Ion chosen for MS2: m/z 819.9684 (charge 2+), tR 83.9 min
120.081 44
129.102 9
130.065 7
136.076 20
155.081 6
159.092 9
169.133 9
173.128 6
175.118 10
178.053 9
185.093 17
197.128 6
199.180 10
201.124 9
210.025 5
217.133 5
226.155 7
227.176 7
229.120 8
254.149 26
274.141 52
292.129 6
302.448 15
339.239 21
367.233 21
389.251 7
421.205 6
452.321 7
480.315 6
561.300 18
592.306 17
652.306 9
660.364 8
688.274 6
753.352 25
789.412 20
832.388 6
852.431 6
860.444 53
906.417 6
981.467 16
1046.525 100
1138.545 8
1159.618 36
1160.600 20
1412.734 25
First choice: ILGPVIWAEVGDTIR (high, 99%)
PTMs: none
Precursor mass error: +5.0 ppm
Matched intensity: 53%
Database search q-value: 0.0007
From protein: Ceruloplasmin (CP, P00450)
Position in protein: 448-462
Species: Homo sapiens
What each peak is: 1046.525 (y9), 860.444 (y8), 1159.618 (y10), 254.149 (internal-GPV), 1412.734 (y13), 367.233 (internal-LGPV), 789.412 (y7), 561.300 (y5), 175.118 (y1), 199.180 (a2), 159.092 (imm. W), 169.133 (internal-PV-CO), 201.124 (internal-EV-CO), 660.364 (y6), 229.120 (internal-EV), 227.176 (b2), 389.251 (y3), 452.321 (a5), 480.315 (b5), 155.081 (internal-GP), 197.128 (internal-PV)

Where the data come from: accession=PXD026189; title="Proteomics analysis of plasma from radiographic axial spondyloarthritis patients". Sample organism: Homo sapiens. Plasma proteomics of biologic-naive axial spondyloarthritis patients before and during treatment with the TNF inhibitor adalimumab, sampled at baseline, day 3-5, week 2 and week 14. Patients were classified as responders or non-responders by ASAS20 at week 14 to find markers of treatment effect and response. The proteins were cleaved with trypsin. Acquisition instrument: Q Exactive HF.